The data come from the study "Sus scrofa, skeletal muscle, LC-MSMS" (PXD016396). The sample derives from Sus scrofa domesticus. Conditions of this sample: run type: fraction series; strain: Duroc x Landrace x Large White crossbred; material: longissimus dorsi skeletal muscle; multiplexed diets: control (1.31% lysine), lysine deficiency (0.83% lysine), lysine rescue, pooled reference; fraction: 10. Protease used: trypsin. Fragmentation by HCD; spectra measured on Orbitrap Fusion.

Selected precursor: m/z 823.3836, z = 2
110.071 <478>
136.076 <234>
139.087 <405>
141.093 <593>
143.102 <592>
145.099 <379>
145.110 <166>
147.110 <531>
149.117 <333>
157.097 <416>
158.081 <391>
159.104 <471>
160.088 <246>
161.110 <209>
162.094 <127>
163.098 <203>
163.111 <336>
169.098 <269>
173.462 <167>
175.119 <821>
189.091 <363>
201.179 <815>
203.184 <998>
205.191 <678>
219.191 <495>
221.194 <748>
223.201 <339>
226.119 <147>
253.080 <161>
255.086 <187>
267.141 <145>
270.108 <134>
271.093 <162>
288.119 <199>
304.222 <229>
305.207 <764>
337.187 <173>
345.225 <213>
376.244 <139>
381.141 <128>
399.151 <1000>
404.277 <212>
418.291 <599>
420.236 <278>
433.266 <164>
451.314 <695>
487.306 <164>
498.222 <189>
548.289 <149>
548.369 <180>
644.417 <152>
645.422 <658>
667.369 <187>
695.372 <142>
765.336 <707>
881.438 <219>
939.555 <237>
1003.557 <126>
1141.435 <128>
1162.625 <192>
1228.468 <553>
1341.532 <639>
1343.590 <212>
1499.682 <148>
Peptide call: [iTRAQ8plex]-LSTC[Carbamidomethyl]DMC[Carbamidomethyl]EVAR
Match probability: 90%
Other candidates: none
Monoisotopic mass: 1644.7577 Da | Intensity explained: 14% | Neutral mass: 1644.753 Da | Order taken from the database: T3-D5, M6-E8, V9-A10
Labelled peaks: y1 = 175.119, y3 = 345.225, y6 = 765.336, y9 = 1141.435, y10 = 1228.468, b1 = 418.291, b5 = 881.438